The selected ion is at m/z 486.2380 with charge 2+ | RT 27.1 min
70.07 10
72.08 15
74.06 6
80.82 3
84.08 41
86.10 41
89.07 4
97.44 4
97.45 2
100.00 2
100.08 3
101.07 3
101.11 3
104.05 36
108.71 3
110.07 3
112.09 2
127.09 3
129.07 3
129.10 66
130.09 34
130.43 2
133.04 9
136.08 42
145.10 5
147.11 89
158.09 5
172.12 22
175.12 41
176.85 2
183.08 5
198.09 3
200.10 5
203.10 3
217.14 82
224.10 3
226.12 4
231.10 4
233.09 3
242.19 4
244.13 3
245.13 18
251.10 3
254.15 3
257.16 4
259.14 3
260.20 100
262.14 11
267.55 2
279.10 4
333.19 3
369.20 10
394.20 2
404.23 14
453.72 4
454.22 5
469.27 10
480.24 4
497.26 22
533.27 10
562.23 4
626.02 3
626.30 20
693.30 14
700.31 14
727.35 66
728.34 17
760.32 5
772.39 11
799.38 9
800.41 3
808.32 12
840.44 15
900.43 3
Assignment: MLTEQGHR, 0.99
Mods: none
Formula: C39H66N14O13S
Theoretical neutral mass: 970.4654 Da
Matched intensity: 36%
Backbone bonds with an ion: 6 of 7
Measured neutral mass: 970.461 Da
Residues whose order the peaks leave open: G6-H7
Ions assigned: 175.12 [y1], 369.20 [y3], 497.26 [y4], 626.30 [y5], 727.35 [y6], 840.44 [y7], 245.13 [b2], 158.09 [y1-NH3], 480.24 [y4-NH3], 217.14 [a2], 74.06 [imm. T], 86.10 [imm. L/I], 101.07 [imm. Q], 104.05 [imm. M], 110.07 [imm. H], 112.09 [imm. R-NH3]

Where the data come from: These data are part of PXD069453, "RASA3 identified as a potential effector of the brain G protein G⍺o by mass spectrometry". Species sampled: Mus musculus. Whole brain lysate pretreated with GDP or GTPγS; anti-Gαo or control IgG crosslinked-bead IP; short SDS-PAGE gel plug, in-gel trypsin digestion; nanoACQUITY UPLC C18, Q Exactive Plus DDA HCD. Conditions of this sample: material: whole brain lysate immunoprecipitate; treatment: control IgG IP; extract: gel plug in-gel tryptic digest. The protease used was trypsin. Acquisition: HCD on Q Exactive Plus.